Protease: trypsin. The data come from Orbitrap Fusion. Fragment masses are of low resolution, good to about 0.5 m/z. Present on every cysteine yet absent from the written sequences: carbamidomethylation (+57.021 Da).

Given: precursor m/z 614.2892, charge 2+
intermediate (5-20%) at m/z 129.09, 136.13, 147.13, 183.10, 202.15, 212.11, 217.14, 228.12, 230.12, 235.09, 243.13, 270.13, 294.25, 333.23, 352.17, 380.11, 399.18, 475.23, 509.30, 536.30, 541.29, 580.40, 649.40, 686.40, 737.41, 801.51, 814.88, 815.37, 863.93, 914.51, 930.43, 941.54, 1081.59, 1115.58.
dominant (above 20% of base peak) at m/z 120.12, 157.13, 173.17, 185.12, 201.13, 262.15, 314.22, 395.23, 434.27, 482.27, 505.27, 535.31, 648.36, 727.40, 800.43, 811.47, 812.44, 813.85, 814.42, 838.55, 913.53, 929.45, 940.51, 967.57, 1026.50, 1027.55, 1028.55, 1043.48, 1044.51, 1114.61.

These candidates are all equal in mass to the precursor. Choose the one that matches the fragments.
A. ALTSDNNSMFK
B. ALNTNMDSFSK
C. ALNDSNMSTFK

Best fit: C
Compare the matched b and y ions: 5 for A, 5 for B and 10 for C.

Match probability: 0.99
Fragment assignments:
mz,ion
120.12,imm. F
129.09,y_1-H2O
147.13,y_1
157.13,a_2
185.12,b_2
294.25,y_2
395.23,y_3
482.27,y_4
727.40,y_6
814.42,y_7
929.45,y_8
930.43,y_8 isotope
1026.50,y_9-NH3
1043.48,y_9
1044.51,y_9 isotope
1081.59,b_10